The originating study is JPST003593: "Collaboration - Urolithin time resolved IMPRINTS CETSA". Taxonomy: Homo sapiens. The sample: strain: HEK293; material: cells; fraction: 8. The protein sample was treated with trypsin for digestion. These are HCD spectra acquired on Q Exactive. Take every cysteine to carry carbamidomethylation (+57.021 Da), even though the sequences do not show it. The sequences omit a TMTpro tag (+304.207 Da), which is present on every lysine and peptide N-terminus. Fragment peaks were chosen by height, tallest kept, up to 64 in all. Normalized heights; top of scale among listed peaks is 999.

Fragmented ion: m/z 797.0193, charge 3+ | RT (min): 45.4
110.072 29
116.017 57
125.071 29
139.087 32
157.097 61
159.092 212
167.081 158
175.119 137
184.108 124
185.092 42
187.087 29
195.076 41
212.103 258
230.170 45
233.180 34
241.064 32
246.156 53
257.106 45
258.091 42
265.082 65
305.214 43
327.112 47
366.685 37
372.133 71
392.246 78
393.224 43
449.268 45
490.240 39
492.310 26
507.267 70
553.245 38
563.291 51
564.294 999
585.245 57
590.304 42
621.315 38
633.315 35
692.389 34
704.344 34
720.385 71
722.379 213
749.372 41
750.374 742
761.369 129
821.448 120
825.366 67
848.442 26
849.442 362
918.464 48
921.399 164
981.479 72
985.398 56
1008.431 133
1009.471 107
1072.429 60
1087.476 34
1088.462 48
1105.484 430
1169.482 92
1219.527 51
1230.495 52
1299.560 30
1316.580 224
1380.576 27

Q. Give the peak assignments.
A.
175.119  y1 +R
246.156  y2 +A
393.224  y3 +F
507.267  y4 +N
825.366  y7 +GNM(+15.99)
985.398  y8 +C
1072.429  y9 +S
1169.482  y10 +P
585.245  y10²⁺
1380.576  y12 +PN
392.246  b1 +S
449.268  b2 +G
564.294  b3 +D
750.374  b4 +W
849.442  b5 +V
1009.471  b6 +C
490.240  y4-NH3
590.304  y5-CH4SO
704.344  y6-CH4SO
761.369  y7-CH4SO
921.399  y8-CH4SO
1008.431  y9-CH4SO
1105.484  y10-CH4SO
553.245  y10-CH4SO²⁺
1219.527  y11-CH4SO
1316.580  y12-CH4SO
722.379  a4
821.448  a5
981.479  a6
157.097  internal-PS-CO
167.081  internal-PS-H2O
184.108  internal-PN-CO
185.092  internal-PS
212.103  internal-PN
258.091  internal-CP
372.133  internal-CPN
159.092  immonium W
305.214  tag ion

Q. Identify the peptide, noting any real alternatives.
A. SGDWVCPNPSCGNM(+15.99)NFAR
Match confidence: confident

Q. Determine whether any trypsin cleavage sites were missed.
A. Missed sites: 0.

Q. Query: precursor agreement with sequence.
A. Calculated m/z: 797.0196; error: -0.4 ppm.